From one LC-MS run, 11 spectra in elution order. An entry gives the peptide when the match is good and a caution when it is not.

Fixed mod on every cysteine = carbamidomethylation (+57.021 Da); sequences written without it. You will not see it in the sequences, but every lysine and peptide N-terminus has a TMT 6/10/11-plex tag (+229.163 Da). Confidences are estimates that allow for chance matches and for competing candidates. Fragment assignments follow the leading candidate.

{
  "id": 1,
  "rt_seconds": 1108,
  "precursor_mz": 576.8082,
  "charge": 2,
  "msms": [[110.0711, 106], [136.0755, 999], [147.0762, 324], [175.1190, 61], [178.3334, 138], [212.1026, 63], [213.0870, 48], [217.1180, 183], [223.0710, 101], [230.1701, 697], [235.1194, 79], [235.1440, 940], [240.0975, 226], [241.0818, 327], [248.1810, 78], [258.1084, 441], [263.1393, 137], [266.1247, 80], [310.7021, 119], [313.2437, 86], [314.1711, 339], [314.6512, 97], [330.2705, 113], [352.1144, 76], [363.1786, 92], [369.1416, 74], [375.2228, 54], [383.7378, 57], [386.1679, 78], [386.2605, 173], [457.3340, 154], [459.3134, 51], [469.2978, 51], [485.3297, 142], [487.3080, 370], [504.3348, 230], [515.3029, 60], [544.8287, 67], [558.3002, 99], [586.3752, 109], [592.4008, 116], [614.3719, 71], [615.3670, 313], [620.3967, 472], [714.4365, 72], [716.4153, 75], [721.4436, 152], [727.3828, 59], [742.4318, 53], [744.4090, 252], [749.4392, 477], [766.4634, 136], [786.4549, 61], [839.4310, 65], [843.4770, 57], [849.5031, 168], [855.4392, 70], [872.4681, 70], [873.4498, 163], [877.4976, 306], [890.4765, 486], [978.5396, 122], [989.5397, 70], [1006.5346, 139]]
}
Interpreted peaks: no assignments
Possible peptides: none found

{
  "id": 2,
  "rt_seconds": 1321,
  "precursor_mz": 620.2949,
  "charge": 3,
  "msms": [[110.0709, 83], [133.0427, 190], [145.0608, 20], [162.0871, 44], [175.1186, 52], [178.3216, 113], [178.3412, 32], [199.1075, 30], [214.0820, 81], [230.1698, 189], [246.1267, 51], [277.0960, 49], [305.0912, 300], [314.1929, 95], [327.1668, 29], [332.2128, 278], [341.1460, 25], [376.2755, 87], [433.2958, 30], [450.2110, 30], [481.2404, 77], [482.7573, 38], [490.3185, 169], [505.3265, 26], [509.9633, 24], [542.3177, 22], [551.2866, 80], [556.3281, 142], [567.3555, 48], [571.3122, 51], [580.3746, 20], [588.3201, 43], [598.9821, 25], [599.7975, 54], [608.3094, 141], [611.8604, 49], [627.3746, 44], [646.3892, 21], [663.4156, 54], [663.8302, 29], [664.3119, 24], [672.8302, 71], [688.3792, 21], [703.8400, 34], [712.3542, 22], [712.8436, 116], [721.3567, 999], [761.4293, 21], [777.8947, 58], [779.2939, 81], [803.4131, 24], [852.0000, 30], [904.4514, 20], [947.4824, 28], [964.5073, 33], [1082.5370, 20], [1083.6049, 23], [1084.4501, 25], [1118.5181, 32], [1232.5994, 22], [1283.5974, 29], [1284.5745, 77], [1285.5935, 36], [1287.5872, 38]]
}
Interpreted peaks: no assignments
Possible peptides: unknown

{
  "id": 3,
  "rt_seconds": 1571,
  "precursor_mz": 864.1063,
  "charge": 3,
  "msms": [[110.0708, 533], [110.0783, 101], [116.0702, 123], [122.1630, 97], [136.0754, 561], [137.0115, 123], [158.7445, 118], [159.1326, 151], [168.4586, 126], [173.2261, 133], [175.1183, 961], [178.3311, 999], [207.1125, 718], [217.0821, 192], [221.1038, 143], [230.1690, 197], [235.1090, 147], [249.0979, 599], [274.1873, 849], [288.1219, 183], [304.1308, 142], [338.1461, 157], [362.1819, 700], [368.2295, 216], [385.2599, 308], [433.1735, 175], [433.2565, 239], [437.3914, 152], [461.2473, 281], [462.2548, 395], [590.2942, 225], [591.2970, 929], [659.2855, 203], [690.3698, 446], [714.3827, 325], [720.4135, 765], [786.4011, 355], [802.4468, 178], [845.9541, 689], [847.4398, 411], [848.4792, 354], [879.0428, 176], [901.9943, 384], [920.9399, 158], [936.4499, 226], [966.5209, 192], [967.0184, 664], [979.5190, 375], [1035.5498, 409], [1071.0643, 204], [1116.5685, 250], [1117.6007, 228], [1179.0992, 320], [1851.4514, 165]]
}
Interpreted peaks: no assignments
Possible peptides: unknown

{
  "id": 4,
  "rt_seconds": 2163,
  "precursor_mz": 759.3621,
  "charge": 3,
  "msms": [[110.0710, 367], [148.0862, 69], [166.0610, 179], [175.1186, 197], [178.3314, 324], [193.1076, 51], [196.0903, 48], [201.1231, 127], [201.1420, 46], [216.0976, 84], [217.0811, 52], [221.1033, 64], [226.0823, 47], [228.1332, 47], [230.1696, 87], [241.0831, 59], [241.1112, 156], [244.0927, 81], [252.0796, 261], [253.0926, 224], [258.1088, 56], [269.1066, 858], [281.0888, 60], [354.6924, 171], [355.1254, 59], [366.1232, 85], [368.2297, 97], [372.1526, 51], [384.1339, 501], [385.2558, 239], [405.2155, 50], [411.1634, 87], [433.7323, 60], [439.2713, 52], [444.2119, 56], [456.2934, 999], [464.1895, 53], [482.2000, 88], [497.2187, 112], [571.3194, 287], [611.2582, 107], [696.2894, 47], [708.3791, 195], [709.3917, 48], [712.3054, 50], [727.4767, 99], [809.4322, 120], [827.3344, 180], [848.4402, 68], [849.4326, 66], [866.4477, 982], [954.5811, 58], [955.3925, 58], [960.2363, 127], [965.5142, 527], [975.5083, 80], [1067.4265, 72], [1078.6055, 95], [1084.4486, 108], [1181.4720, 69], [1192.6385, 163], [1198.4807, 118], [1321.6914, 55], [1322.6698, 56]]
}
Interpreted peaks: no assignments
Possible peptides: no peptide assigned

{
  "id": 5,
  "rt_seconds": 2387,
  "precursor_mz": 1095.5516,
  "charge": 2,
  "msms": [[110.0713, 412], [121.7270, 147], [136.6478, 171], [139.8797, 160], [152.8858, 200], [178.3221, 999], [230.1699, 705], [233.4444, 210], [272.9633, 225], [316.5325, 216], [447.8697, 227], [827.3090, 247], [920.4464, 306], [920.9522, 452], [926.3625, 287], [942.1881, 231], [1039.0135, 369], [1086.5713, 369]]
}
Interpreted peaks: no assignments
Possible peptides: none found

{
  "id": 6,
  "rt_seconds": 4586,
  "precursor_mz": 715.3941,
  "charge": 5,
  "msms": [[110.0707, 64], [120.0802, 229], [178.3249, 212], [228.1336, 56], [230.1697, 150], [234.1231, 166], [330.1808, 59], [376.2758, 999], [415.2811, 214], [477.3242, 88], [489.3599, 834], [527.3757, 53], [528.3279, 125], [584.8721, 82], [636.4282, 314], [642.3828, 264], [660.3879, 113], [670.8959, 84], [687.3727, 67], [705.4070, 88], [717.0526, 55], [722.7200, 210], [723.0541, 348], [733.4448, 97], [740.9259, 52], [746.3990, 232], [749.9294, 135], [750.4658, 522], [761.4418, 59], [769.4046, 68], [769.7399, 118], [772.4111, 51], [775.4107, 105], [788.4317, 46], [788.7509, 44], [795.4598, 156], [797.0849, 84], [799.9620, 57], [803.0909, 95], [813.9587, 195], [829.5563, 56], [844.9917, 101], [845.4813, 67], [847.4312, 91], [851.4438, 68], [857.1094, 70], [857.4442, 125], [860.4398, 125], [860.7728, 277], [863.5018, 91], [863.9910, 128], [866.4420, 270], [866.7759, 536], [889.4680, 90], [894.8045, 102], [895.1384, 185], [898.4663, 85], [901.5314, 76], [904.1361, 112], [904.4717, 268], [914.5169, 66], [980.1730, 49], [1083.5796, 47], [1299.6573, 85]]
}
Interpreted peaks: no assignments
Possible peptides: unassigned

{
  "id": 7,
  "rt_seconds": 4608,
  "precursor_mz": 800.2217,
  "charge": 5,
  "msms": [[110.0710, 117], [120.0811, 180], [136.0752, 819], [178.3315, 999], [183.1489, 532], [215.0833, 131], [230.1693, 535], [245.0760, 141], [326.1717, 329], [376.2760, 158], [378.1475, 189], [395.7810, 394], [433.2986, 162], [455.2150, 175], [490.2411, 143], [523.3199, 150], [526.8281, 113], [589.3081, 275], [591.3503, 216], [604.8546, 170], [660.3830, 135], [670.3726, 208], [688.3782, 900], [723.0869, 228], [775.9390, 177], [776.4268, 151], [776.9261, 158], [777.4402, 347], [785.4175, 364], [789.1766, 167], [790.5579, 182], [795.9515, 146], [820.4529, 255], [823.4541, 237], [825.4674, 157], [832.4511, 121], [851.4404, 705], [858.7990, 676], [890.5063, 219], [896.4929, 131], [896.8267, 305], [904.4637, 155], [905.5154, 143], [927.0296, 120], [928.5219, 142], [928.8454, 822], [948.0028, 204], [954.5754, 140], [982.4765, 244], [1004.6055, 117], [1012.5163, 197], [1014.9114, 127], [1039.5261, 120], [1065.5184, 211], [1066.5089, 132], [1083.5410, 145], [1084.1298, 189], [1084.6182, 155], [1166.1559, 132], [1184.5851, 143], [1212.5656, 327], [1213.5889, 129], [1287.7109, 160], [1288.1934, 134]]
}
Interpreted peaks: no assignments
Possible peptides: none found

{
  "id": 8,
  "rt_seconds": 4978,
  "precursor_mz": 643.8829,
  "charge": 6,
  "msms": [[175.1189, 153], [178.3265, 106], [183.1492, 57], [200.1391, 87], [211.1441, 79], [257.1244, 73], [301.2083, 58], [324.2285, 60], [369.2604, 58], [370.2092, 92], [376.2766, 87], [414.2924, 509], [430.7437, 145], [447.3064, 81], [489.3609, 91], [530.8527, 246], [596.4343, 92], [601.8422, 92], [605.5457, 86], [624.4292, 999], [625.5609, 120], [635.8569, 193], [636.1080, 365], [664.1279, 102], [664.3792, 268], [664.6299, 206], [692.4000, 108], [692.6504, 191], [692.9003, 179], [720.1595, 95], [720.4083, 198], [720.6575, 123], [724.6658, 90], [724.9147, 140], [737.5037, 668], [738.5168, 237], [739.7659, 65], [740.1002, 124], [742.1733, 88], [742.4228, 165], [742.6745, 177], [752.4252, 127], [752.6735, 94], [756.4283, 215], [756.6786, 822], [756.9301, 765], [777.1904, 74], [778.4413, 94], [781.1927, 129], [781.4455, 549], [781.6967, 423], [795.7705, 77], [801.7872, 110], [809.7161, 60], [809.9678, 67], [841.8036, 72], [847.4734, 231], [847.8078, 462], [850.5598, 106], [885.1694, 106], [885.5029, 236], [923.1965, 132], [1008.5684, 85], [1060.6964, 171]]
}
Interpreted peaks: no assignments
Possible peptides: not identified

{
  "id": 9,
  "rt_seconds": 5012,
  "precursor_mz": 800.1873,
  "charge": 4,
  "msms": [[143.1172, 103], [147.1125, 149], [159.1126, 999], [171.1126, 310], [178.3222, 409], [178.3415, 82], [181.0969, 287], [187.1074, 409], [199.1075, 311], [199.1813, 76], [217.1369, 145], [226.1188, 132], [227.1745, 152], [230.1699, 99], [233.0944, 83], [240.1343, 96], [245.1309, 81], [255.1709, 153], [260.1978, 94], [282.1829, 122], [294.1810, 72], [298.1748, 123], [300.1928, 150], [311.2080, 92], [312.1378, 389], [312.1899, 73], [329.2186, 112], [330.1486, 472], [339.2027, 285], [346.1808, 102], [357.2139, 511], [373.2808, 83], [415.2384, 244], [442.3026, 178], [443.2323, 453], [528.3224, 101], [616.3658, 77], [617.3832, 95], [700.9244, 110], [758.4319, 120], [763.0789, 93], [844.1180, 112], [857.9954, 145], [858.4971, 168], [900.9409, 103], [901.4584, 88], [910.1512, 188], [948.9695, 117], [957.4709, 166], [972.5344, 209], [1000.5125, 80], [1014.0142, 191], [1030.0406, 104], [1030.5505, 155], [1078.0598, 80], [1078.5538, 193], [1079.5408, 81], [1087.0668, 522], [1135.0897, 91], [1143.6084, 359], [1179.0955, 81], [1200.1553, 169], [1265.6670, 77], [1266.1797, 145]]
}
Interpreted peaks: no assignments
Possible peptides: not identified

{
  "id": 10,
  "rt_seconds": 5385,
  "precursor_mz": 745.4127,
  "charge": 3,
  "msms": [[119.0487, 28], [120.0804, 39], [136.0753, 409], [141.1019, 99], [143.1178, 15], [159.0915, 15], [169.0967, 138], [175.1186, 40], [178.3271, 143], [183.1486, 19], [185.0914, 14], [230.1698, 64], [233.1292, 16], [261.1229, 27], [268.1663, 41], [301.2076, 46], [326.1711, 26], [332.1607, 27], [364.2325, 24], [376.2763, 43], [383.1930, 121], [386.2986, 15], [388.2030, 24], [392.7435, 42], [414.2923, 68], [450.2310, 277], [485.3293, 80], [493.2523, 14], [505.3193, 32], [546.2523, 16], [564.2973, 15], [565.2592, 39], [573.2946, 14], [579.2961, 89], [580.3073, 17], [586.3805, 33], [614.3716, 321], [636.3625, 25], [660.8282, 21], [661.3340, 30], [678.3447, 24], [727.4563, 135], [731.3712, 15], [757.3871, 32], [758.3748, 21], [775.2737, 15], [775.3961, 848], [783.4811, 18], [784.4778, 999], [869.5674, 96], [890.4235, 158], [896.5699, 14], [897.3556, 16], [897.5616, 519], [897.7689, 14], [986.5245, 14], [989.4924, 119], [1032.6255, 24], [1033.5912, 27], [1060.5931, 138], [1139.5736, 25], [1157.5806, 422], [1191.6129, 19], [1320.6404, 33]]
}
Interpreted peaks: no assignments
Possible peptides: unidentified

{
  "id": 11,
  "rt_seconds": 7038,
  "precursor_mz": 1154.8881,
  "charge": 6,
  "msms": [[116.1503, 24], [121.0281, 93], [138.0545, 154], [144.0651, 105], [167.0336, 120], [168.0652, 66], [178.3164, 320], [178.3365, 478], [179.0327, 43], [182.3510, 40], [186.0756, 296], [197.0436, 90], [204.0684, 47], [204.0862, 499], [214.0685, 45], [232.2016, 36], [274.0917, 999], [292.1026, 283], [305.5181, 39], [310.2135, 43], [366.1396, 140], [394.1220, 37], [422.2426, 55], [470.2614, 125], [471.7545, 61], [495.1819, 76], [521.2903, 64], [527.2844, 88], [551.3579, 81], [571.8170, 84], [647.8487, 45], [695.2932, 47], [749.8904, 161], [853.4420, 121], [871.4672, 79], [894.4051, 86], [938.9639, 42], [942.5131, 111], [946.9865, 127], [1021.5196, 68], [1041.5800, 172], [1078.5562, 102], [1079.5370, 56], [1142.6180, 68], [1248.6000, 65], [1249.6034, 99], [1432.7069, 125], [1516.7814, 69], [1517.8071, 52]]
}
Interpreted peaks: no assignments
Possible peptides: no reliable match

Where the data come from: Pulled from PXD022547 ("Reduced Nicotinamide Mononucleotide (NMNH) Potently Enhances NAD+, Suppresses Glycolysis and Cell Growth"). In terms of species, the sample is from Homo sapiens. Conditions of this sample: material: cultured cells. The proteins were cleaved with trypsin. The instrument in this experiment was Orbitrap Fusion Lumos; ions were fragmented by HCD.